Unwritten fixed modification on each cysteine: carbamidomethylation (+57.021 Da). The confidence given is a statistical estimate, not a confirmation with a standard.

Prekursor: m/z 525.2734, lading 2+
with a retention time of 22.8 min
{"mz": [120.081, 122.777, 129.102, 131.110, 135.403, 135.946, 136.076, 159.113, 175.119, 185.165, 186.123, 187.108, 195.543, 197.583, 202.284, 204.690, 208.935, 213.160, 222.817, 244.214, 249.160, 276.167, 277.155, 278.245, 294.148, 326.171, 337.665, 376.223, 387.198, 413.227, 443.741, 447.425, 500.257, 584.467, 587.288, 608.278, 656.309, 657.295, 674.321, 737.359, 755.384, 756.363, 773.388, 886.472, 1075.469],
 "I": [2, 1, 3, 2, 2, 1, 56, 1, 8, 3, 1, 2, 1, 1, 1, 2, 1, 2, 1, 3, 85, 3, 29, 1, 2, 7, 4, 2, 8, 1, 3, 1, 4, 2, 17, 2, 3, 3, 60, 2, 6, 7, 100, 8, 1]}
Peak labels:
| m/z | ion |
|---|---|
| 175.119 | y1 |
| 276.167 | y2 |
| 413.227 | y3 |
| 500.257 | y4 |
| 587.288 | y5 |
| 294.148 | y5^2 |
| 674.321 | y6 |
| 337.665 | y6^2 |
| 773.388 | y7 |
| 387.198 | y7^2 |
| 886.472 | y8 |
| 443.741 | y8^2 |
| 277.155 | b2 |
| 376.223 | b3 |
| 656.309 | y6-18 |
| 657.295 | y6-17 |
| 755.384 | y7-18 |
| 756.363 | b7-18 |
| 249.160 | a2 |
| 159.113 | int. VS-28 |
| 185.165 | int. IV-28 |
| 187.108 | int. VS |
| 213.160 | int. IV |
| 136.076 | Y immonium |
Top hit: YIVSSSHTR
Conf.: 99%
Could also be: none found
PTMs: none
Chemical formula: C45H72N14O15
Theoretical neutral mass: 1048.5302 Da
Error: +2.0 ppm
Matched intensity: 91%
Bonds covered: 8 of 8
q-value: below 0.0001
Protein's organism: Entamoeba histolytica
Neutral mass: 1048.532 Da

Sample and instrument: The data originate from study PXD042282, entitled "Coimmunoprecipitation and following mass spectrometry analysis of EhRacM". Species of origin: Entamoeba histolytica HM-1:IMSS. Sample conditions: strain: HM-1:IMSS; material: trophozoites; genotype: HA-EhRacM overexpression; treatment: DSP crosslinking; medium: BIS medium; extract: anti-HA co-immunoprecipitation eluate. The protease used was trypsin. Instrument | Orbitrap Fusion Lumos.